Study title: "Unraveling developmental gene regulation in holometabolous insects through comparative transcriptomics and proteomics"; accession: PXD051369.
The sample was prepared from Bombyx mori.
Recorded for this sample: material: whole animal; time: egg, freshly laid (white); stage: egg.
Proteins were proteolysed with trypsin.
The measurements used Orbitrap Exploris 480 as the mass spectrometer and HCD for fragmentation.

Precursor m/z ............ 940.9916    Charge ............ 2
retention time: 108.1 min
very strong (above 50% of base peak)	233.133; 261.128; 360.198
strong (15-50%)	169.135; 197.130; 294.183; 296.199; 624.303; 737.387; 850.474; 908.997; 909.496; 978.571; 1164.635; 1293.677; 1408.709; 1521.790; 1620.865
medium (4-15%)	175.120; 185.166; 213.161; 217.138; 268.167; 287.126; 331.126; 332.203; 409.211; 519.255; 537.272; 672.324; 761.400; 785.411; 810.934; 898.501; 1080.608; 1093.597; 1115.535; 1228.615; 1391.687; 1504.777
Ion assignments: y2 +FK at 294.183 | y3 +D at 409.211 | y4 +Q at 537.272 | y5 +S at 624.303 | y6 +L at 737.387 | y7 +L at 850.474 | y8 +K at 978.571 | y9 +D at 1093.597 | y10 +A at 1164.635 | y11 +E at 1293.677 | y12 +D at 1408.709 | y13 +L at 1521.790 | y13(2+) at 761.400 | y14 +V at 1620.865 | y14(2+) at 810.934 | b2 +M(ox)L at 261.128 | b3 +V at 360.198 | y4-H2O at 519.255 | y12-NH3 at 1391.687 | y13-NH3 at 1504.777 | b2-CH4SO at 197.130 | b3-CH4SO at 296.199 | b10-CH4SO at 1080.608 | a2 at 233.133 | a3 at 332.203 | precursor-CH4SO(2+) at 908.997 | internal LV-CO at 185.166 | internal LV at 213.161 | internal SQD at 331.126 | precursor-CH4SO(2+) isotope at 909.496
Match: M(ox)LVLDEADKLLSQDFK (near certain)
Theoretical neutral mass: 1879.9601 Da
Precursor mass error: +4.5 ppm
Matched intensity: 89%
Bond coverage: 13 of 15
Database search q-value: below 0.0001
From protein: RNA helicase (A0A8R2LZM7)
Protein's organism: Bombyx mori
Order taken from the database: M1-L2, F15-K16